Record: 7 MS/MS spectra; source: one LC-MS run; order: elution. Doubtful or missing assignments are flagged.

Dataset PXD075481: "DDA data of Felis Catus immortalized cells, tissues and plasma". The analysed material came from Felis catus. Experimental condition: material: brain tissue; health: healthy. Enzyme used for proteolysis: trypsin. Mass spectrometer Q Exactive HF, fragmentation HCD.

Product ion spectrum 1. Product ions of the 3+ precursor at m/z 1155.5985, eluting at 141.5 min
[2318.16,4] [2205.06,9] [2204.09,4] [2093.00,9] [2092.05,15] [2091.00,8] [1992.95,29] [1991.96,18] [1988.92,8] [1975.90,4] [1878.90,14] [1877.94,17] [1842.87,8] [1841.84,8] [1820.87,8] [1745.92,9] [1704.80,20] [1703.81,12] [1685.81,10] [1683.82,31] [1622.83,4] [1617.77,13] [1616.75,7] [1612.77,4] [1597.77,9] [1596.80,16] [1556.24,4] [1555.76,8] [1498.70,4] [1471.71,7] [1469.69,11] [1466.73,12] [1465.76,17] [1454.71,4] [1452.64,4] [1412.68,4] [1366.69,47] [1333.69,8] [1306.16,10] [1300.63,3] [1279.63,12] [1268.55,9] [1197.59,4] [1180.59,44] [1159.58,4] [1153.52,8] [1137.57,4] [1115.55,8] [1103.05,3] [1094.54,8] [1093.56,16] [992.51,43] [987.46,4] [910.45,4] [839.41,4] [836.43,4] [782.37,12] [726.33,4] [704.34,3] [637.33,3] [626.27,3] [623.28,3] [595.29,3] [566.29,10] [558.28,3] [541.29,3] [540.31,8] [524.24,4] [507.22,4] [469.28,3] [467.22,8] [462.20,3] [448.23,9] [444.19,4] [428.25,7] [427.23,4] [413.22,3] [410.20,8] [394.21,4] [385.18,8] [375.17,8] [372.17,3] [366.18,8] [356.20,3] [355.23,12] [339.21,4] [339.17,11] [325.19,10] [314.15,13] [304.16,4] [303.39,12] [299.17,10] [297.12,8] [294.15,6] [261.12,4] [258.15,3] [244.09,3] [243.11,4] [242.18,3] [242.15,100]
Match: LQLNANQAFFLLVN[Deamidated]GHSMVSVSTPISEVYER, probability 75% / none of these, probability 25%
Ion assignments:
mz,ion
304.16,y2+
467.22,y3+
566.29,y4+
782.37,y6+
448.23,y7++
992.51,y8+
1093.56,y9+
1180.59,y10+
1279.63,y11+
1366.69,y12+
1465.76,y13+
1596.80,y14+
1683.82,y15+
1820.87,y16+
1877.94,y17+
1992.95,y18+
2205.06,y20+
1103.05,y20++
2318.16,y21+
1159.58,y21++
1555.76,y28++
242.15,b2+
355.23,b3+
469.28,b4+
540.31,b5+
339.17,y5-H2O++
1975.90,y18-NH3+
1094.54,y20-NH3++
1454.71,y26-NH3++
637.33,b6-NH3+
836.43,b8-NH3+
1333.69,b25-NH3++
243.11,internal NQ
299.17,internal LNA
314.15,internal ANQ
356.20,internal QLN
366.18,internal AFF
413.22,internal LNAN
427.23,internal QLNA

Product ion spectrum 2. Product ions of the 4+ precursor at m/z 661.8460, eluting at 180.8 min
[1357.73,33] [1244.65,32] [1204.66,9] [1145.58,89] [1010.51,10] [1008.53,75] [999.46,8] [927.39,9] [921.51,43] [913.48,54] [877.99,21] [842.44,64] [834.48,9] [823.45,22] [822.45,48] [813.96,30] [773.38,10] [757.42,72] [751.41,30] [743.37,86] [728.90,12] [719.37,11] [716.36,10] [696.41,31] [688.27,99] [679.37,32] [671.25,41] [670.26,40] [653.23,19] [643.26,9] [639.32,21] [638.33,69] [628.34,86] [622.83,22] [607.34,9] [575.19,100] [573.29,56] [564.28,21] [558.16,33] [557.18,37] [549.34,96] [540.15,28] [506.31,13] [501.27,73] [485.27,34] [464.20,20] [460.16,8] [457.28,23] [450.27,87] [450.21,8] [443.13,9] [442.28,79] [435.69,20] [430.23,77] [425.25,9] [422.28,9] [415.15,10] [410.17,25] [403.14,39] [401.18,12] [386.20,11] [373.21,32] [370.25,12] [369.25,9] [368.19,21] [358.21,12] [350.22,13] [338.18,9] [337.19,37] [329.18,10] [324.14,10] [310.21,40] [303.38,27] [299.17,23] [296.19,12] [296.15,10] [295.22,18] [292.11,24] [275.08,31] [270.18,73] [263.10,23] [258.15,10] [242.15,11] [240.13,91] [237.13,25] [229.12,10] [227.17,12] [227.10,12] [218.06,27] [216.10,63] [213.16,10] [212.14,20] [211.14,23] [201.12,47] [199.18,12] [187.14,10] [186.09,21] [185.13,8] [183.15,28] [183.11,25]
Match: C[Carbamidomethyl]GGQGDLLSGALGVLVHWALHAGPEK isolated at M+2, probability 99%
Source protein: ATP-dependent (S)-NAD(P)H-hydrate dehydratase (CARKD, A0ABI7WHA6)
Protein positions: 241-266
Ion assignments:
mz,ion
373.21,y3+
430.23,y4+
501.27,y5+
638.33,y6+
751.41,y7+
822.45,y8+
1008.53,y9+
1145.58,y10+
573.29,y10++
1244.65,y11+
622.83,y11++
1357.73,y12+
679.37,y12++
728.90,y13++
757.42,y14++
813.96,y15++
877.99,y17++
921.51,y18++
218.06,b2+
275.08,b3+
403.14,b4+
460.16,b5+
575.19,b6+
688.27,b7+
258.15,y2-H2O+
443.13,b5-NH3+
557.18,b6-H2O+
558.16,b6-NH3+
670.26,b7-H2O+
671.25,b7-NH3+
927.39,b10-H2O+
183.11,internal LS-H2O
185.13,internal AL
186.09,internal GQ
199.18,internal LL-CO
201.12,internal LS
213.16,internal VL
216.10,internal SGA
227.10,internal PE
227.17,internal LL
229.12,internal DL
237.13,internal VH
242.15,internal GAL
270.18,internal LGV
296.15,internal HW-CO
299.17,internal GALG
324.14,internal HW
329.18,internal LSGA
350.22,internal LVH
369.25,internal GVLV

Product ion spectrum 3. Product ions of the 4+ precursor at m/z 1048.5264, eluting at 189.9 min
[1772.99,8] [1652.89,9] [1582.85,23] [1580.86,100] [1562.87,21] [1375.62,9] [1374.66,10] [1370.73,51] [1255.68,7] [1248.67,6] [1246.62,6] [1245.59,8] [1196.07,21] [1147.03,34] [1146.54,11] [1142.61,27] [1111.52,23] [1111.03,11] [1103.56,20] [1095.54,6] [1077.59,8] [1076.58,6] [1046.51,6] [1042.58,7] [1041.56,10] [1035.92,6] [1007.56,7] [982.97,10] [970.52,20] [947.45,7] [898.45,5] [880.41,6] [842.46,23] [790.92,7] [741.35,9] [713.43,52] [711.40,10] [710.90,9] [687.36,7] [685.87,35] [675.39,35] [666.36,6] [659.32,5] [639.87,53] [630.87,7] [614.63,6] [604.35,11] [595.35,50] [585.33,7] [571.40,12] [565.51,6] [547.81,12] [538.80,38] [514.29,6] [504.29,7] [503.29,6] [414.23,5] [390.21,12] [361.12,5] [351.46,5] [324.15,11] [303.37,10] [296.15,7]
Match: HWEWLQQMLEVHQFAQEAVVADAWLTAQEPLLQSR isolated at M+3, probability 80% / HWEWLQQ[Deamidated]MLEVHQFAQEAVVADAWLTAQEPLLQSR isolated at M+2, probability 5% / none of these, probability 15%
The extra dalton could be deamidation or an isotope peak.
Source protein: Spectrin beta chain (SPTBN4, A0ABI8AMJ1)
Protein positions: 2044-2078
Ion assignments (first sequence):
mz,ion
390.21,y3+
503.29,y4+
713.43,y6+
842.46,y7+
970.52,y8+
1041.56,y9+
1142.61,y10+
1255.68,y11+
1103.56,y29+++
324.15,b2+
880.41,b6+
1046.51,b16++
1111.03,b17++
1146.54,b18++
1196.07,b19++
1245.59,b20++
296.15,a2+
414.23,internal LTAQ
504.29,y4+ 13C
1111.52,b17++ 13C
1147.03,b18++ 13C

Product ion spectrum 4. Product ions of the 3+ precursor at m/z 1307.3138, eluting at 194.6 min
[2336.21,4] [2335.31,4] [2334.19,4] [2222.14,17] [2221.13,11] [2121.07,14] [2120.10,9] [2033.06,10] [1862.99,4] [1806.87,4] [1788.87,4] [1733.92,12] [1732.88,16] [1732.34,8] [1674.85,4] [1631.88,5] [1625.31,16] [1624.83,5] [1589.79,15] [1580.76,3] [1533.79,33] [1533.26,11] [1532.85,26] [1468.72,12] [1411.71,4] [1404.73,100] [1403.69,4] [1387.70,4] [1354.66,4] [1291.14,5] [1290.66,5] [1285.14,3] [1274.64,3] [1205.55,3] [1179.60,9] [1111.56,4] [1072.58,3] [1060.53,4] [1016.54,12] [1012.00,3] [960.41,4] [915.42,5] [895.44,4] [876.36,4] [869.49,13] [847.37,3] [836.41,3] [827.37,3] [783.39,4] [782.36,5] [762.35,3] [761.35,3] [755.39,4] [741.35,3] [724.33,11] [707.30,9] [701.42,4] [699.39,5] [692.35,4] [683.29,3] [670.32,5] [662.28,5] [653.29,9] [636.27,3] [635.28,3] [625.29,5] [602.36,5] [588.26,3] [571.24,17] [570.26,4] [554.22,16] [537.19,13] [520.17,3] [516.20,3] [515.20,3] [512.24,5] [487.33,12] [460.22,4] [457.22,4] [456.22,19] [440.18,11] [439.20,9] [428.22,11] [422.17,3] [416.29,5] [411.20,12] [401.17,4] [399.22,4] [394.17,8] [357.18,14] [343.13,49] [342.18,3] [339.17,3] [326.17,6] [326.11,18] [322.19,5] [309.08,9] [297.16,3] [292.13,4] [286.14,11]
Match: NNNIDVAIENIEN[Deamidated]MLTSGNETVKPQYFGLTYLFR isolated at M+1, probability 50% / NNNIDVAIEN[Deamidated]IENMLTSGNETVKPQYFGLTYLFR isolated at M+1, probability 25% / NNNIDVAIENIENMLTSGN[Deamidated]ETVKPQYFGLTYLFR isolated at M+1, probability 10%
Source protein: PROP1-like PPR domain-containing protein (LRPPRC, A0ABI7XU63)
Protein positions: 1200-1233
Ion assignments (first sequence):
mz,ion
322.19,y2+
699.39,y5+
869.49,y7+
1016.54,y8+
1179.60,y9+
1404.73,y11+
1532.85,y12+
1631.88,y13+
2033.06,y17+
2120.10,y18+
1060.53,y18++
2221.13,y19+
2334.19,y20+
1290.66,y22++
1411.71,y24++
1468.72,y25++
1533.26,y26++
1589.79,y27++
1625.31,y28++
1674.85,y29++
1732.34,y30++
1788.87,y31++
343.13,b3+
456.22,b4+
571.24,b5+
670.32,b6+
741.35,b7+
1387.70,y11-NH3+
1580.76,y27-H2O++
326.11,b3-NH3+
439.20,b4-NH3+
554.22,b5-NH3+
653.29,b6-NH3+
724.33,b7-NH3+
836.41,b8-H2O+
286.14,internal DVA
292.13,internal QY
339.17,internal IEN-H2O
342.18,internal NNI
357.18,internal IEN
399.22,internal IDVA
2222.14,y19+ 13C

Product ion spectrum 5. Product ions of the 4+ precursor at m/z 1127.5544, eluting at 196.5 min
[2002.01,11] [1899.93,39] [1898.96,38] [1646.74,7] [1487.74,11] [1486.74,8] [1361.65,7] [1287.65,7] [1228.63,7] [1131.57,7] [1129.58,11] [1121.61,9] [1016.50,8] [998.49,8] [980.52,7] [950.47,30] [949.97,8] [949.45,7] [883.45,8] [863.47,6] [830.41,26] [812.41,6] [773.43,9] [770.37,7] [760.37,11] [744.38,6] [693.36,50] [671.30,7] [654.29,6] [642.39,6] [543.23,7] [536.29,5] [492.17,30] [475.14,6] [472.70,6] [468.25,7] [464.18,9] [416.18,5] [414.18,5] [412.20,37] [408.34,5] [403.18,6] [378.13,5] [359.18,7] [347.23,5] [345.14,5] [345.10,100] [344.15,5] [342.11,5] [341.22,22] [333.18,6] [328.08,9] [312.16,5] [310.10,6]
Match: NDDFIEFDYTILLHDIASQEIIPWQ[Deamidated]MQVLWHPQYGTK isolated at M+2, probability 65% / NDDFIEFDYTILLHDIASQEIIPWQMQVLWHPQYGTK isolated at M+3, probability 20% / none of these, probability 15%
The extra dalton could be deamidation or an isotope peak.
Source protein: Cystatin LXN-type domain-containing protein (LXN, A0ABI7WYP2)
Protein positions: 172-208
Ion assignments (first sequence):
mz,ion
468.25,y4+
693.36,y6+
830.41,y7+
1016.50,y8+
1129.58,y9+
1228.63,y10+
1487.74,y12+
744.38,y12++
1899.93,y15+
950.47,y15++
345.10,b3+
492.17,b4+
812.41,y7-H2O+
998.49,y8-H2O+
328.08,b3-NH3+
475.14,b4-NH3+
464.18,a4+
341.22,internal QVL
345.14,internal SQE
359.18,internal MQV
378.13,internal DDF
416.18,internal ASQE

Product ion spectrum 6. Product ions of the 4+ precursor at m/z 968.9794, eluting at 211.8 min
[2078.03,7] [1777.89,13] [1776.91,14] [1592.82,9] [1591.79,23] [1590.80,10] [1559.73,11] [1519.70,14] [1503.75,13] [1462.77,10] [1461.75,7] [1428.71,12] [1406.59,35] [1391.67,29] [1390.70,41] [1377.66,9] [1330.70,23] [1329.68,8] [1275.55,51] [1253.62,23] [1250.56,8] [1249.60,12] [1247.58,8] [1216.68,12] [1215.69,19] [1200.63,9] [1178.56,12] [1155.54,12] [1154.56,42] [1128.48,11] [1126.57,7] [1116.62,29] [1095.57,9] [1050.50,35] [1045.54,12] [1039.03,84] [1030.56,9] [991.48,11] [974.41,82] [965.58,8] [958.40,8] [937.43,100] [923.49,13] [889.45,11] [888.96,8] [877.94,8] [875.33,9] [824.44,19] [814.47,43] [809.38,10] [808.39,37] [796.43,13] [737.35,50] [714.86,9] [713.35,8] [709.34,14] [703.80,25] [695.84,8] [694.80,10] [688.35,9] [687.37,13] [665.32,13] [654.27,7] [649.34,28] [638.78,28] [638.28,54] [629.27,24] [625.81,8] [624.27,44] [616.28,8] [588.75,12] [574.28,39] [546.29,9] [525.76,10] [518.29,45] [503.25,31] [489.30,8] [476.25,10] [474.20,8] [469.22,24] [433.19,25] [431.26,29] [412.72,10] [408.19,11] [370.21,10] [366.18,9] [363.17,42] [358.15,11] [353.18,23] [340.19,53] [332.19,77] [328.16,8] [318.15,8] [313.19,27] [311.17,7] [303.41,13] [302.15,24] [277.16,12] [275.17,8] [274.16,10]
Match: VMSMTHTGEPGFMLYIPIEYALHVYNEVMSVGQK isolated at M+1, probability 99%
Source protein: Rhodanese domain-containing protein (PDPR, A0ABI7W0Z3)
Protein positions: 666-699
Ion assignments:
mz,ion
275.17,y2+
332.19,y3+
431.26,y4+
518.29,y5+
649.34,y6+
991.48,y9+
1154.56,y10+
1253.62,y11+
1390.70,y12+
695.84,y12++
1503.75,y13+
1039.03,y18++
1095.57,y19++
1777.89,y31++
318.15,b3+
974.41,b9+
1128.48,b11+
1275.55,b12+
638.28,b12++
1406.59,b13+
703.80,b13++
1519.70,b14+
629.27,b12-H2O++
694.80,b13-H2O++
302.15,internal PGF
340.19,internal PIE
408.19,internal MLY
433.19,internal PGFM
474.20,internal NEVM
503.25,internal PIEY
709.34,internal PGFMLY

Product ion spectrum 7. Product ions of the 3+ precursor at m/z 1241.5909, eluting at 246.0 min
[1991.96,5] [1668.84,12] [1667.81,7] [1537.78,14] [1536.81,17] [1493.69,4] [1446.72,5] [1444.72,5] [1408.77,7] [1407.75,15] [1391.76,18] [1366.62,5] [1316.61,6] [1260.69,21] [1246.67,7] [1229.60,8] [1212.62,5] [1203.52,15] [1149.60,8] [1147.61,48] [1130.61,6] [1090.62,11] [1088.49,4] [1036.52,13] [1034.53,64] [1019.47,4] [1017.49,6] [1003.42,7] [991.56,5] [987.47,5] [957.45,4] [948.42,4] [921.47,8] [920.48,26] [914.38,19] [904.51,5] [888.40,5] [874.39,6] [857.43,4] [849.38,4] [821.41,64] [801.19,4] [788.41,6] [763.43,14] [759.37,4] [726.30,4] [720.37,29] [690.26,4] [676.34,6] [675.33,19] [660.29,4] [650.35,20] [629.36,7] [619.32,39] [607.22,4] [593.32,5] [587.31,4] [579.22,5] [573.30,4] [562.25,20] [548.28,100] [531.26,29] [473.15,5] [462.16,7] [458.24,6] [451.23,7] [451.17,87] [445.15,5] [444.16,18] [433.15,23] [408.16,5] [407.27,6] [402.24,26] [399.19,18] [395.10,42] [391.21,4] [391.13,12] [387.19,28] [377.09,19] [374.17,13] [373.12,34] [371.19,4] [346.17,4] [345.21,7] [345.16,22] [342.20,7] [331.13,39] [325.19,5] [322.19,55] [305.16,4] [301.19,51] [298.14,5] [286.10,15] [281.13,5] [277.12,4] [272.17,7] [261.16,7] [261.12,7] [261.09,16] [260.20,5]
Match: ENM[Oxidation]AYTVEC[Carbamidomethyl]LRDDVDILMEFLLNVTTAPEFR isolated at M+2, probability 99%
Source protein: Ubiquinol-cytochrome c reductase core protein 2 (UQCRC2, A0ABI7YQ76)
Protein positions: 117-147
Ion assignments:
mz,ion
322.19,y2+
451.23,y3+
548.28,y4+
619.32,y5+
720.37,y6+
821.41,y7+
920.48,y8+
1034.53,y9+
1147.61,y10+
1260.69,y11+
1407.75,y12+
1536.81,y13+
391.13,b3+
462.16,b4+
914.38,b15++
305.16,y2-NH3+
531.26,y4-NH3+
1017.49,y9-NH3+
1130.61,y10-NH3+
373.12,b3-H2O+
444.16,b4-H2O+
607.22,b5-H2O+
261.09,internal ME
261.16,internal FL
277.12,internal EF
298.14,internal APE
342.20,internal DIL
371.19,internal TTAP
374.17,internal LME
399.19,internal TAPE
408.16,internal MEF